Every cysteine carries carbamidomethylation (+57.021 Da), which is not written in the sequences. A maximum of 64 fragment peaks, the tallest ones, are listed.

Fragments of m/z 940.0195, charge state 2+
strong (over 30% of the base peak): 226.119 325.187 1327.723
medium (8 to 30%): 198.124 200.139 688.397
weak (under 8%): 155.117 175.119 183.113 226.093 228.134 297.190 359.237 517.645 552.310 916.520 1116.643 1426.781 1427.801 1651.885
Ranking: {"NIPQVPNSLLDSLEALR": "secure, 99%"}
Modifications: none
Error: +1.8 ppm
Share of listed intensity explained: 95%
Bonds covered: 9 of 16
Measured neutral mass: 1878.024 Da
Identified fragments: y1 175.119, internal PQ-CO 198.124, a2 200.139, internal PQ 226.119, b2 228.134, a3 297.190, b3 325.187, y3 359.237, b5 552.310, y6 688.397, y8 916.520, y10 1116.643, y12 1327.723, y13 1426.781, y15 1651.885

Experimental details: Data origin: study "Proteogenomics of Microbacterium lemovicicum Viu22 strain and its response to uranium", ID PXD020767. Taxonomy: Microbacterium sp. LEw-1055. Proteins were cut into peptides with trypsin. The instrument in this experiment was Q Exactive HF.